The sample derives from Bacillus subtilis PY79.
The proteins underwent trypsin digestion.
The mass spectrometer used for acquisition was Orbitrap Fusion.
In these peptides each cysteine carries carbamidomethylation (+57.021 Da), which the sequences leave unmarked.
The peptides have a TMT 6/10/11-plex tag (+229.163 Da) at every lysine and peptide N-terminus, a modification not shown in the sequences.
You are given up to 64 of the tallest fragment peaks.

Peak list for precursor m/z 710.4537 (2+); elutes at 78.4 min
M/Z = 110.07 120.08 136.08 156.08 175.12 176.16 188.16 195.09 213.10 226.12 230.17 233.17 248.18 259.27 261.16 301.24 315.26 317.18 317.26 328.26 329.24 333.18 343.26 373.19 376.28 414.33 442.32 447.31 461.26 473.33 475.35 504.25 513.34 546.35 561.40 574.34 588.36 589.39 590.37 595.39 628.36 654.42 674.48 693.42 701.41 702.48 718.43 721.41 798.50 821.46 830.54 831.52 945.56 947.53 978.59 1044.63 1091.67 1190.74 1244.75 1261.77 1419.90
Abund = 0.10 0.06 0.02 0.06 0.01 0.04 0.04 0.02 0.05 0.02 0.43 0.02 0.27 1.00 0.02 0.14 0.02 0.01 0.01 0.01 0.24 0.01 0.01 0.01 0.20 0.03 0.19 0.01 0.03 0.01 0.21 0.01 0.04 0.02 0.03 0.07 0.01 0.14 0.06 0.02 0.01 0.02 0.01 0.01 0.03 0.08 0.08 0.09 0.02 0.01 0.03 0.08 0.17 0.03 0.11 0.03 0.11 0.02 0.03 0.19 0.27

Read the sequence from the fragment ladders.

In neutral form, the 2+ precursor at m/z 710.4537 has a mass of 1418.893 Da.

y ladder, starting at 19.018 for water plus a proton, read from the C-terminus:
y1 376.28: +357.26 = K(+229.16)
y2 475.35: +99.07 = V
y3 590.37: +115.02 = D
y4 718.43: +128.06 = Q
y5 831.52: +113.09 = L/I
y6 978.59: +147.07 = F
y7 1091.67: +113.08 = L/I
The last y ion falls 328.23 short of MH+, which corresponds to V with the terminal +229.16

b-ion series, N-terminus onward, starting at 1.007 (a proton):
b1 329.24: +328.23 = V with the terminal +229.16
b2 442.32: +113.08 = L/I
b3 589.39: +147.07 = F
b4 702.48: +113.09 = L/I
b5 830.54: +128.06 = Q
b6 945.56: +115.02 = D
b7 1044.63: +99.07 = V
The whole peptide (MH+ - H2O) lies 357.26 above the last b ion, matching K(+229.16)

So the match is VIFLQDVK, and its mass works out to 1418.890 Da. Telling L from I takes more than these masses.

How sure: 99%
Assignments: imm F = 120.08 | intact tag = 230.17 | a(1)+ = 301.24 | b(1)+ = 329.24 | y(1)+ = 376.28 | a(2)+ = 414.33 | b(2)+ = 442.32 | y(2)+ = 475.35 | internal FLQD = 504.25 | a(3)+ = 561.40 | b(3)+ = 589.39 | y(3)+ = 590.37 | a(4)+ = 674.48 | y(4)-NH3+ = 701.41 | b(4)+ = 702.48 | y(4)+ = 718.43 | b(5)+ = 830.54 | y(5)+ = 831.52 | b(6)+ = 945.56 | y(6)+ = 978.59 | b(7)+ = 1044.63 | y(7)+ = 1091.67 | parent+ = 1419.90